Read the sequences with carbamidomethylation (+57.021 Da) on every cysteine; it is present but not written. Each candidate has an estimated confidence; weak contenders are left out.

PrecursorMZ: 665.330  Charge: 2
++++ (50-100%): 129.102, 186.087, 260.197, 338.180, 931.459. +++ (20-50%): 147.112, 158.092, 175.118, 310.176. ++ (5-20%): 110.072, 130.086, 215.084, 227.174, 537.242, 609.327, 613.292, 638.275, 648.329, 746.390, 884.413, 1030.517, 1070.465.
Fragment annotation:
147.112: y1
260.197: y2
609.327: y5
746.390: y6
931.459: y8
1030.517: y9
186.087: b2
884.413: b8
1070.465: b10
129.102: y1-H2O
130.086: y1-NH3
158.092: a2
110.072: immonium H
Proposed peptide: NANVNAHYADLK, near certain
Molecular formula: C57H88N18O19
Intensity explained: 69%
Cleavages seen: 8 of 11
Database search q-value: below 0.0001
Neutral mass: 1328.645 Da

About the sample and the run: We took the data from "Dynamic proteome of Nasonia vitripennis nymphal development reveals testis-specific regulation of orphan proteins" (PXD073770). The sample was prepared from Nasonia vitripennis. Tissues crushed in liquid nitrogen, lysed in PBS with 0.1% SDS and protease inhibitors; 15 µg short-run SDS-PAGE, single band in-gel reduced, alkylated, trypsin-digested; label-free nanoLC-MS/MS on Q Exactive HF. Proteolytic enzyme: trypsin. The mass spectrometer was Q Exactive HF.